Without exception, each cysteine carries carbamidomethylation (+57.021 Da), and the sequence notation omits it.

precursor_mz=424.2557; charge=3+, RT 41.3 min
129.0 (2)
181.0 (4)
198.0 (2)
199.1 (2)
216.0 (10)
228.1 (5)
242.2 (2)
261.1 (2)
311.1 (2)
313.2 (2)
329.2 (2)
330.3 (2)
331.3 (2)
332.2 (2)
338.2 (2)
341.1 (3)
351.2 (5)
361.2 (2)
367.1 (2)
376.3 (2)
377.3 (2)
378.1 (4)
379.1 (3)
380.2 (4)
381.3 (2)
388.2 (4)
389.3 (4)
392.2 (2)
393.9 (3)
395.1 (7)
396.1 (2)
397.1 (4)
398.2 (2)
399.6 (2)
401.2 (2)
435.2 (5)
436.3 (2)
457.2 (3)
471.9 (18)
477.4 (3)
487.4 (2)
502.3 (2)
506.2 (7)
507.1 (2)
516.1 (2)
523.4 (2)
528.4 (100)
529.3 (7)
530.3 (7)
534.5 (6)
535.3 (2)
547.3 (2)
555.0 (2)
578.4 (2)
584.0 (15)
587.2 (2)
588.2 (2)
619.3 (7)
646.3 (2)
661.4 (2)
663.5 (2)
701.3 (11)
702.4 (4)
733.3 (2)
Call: SQILKPFPNVK
Certainty: 98%
Mods: none
Elemental formula: C60H99N15O15
Calculated mass: 1269.7445 Da
Share of listed intensity explained: 52%
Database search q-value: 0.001
Protein: 1-acyl-sn-glycerol-3-phosphate acyltransferase (TCDM_10920, V5ALB6)
Protein positions: 71-81
Organism: Trypanosoma cruzi
Neutral mass: 1269.745 Da
Assignments:
b2	216.0
b3	329.2
y6++	351.2
y4	457.2
y8++	471.9
y9++	528.4
y10-NH3++	584.0
y6	701.3
y6 M+1	702.4

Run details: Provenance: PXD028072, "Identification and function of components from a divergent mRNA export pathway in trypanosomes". This sample is of Trypanosoma cruzi Dm28c origin. Conditions of this sample: strain: Dm28c; genotype: wild type. For digestion, trypsin was used. Spectrometer: LTQ Orbitrap XL ETD. Fragment m/z values are accurate only to about 0.5.